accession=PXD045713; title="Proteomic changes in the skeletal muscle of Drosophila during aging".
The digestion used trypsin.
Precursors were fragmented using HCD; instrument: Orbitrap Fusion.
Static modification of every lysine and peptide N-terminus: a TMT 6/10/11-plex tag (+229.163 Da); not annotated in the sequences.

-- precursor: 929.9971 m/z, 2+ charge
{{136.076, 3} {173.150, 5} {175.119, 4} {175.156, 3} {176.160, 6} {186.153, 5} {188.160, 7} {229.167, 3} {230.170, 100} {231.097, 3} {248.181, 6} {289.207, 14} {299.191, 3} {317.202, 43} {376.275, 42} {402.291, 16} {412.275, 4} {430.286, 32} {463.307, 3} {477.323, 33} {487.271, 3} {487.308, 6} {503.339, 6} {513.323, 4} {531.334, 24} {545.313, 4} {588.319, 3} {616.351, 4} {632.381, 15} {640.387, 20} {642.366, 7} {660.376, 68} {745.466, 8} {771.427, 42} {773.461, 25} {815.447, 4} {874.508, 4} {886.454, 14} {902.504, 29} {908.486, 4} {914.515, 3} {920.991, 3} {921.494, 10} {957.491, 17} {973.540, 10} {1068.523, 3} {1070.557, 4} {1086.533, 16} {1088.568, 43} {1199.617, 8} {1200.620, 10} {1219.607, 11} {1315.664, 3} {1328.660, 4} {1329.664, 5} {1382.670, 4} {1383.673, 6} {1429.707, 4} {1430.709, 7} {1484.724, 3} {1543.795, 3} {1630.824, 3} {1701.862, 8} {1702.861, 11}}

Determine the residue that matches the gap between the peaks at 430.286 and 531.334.
gap=101.048; residue=threonine (T); residue mass=101.048

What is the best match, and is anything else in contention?
1) SLTEIEADMYTK [99%]

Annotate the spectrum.
230.170 is intact tag; 660.376 is b4; 317.202 is b1; 1088.568 is b8; 376.275 is y1; 771.427 is y4; 477.323 is y2; 430.286 is b2; 902.504 is b6; 773.461 is b5; 531.334 is b3; 640.387 is y3; 957.491 is y6; 1086.533 is y7; 402.291 is a2; 632.381 is a4; 886.454 is y5; 289.207 is a1; 1219.607 is b9; 1200.620 is y8 isotope; 973.540 is b7; 745.466 is a5; 1199.617 is y8; 642.366 is b4-H2O; 1430.709 is y10 isotope; 503.339 is a3; 1383.673 is b10 isotope; 1329.664 is y9 isotope; 1429.707 is y10; 1328.660 is y9; 874.508 is a6; 1382.670 is b10; 513.323 is b3-H2O; 1070.557 is b8-H2O; 412.275 is b2-H2O; 920.991 is parent-H2O++; 136.076 is imm. Y; 1068.523 is y7-H2O; 231.097 is TE internal

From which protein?
Glycogen debranching enzyme (CG9485-RB, C7LAB1), residues 567 to 578; number of other genes with the same peptide: 3.